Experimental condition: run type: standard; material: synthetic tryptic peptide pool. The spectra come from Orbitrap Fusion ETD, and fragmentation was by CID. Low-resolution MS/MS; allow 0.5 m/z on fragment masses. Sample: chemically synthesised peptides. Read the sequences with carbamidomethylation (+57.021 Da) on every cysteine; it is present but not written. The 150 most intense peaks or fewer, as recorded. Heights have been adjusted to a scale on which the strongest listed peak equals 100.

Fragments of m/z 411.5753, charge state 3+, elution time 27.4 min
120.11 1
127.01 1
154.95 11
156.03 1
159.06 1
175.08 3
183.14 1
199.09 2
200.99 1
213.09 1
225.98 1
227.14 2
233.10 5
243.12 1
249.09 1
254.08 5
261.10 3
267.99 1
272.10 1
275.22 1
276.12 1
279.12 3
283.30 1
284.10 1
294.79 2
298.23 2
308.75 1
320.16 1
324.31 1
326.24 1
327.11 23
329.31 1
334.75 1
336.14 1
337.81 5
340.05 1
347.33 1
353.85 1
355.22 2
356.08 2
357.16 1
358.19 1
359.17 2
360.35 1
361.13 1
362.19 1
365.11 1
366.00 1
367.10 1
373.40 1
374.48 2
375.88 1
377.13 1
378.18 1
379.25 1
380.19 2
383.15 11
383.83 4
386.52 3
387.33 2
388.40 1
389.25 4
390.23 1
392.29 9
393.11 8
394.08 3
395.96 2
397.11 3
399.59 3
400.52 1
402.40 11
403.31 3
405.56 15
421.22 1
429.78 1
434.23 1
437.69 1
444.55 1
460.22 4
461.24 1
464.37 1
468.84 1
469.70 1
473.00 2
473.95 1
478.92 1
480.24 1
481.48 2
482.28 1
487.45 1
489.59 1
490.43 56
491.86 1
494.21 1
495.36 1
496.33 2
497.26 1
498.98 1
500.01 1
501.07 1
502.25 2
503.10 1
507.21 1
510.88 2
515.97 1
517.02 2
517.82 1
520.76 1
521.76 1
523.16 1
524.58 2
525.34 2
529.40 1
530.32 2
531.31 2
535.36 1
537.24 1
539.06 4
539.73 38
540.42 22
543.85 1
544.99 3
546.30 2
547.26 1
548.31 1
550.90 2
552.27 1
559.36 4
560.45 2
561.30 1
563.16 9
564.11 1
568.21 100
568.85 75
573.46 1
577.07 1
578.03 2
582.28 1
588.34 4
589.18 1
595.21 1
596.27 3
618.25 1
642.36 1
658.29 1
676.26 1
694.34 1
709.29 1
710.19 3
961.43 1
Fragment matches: 175.08 y1 +R, 460.22 y4 +TAL, 490.43 y8++, 327.11 y8+++, 539.73 y9++ +V, 568.21 y10++ +G, 154.95 b2 +PG, 254.08 b3 +V, 337.81 b6++ +YTR, 405.56 precursor-H2O+++, 461.24 y4 M+1
Match: PGVYTRVTALR [90%]
Theoretical neutral mass: 1231.7037 Da
Precursor error: +0.3 ppm
Intensity explained: 44%
Bond coverage: 6 of 10
Measured neutral mass: 1231.704 Da
Residues whose order the peaks leave open: Y4-R6, T8-L10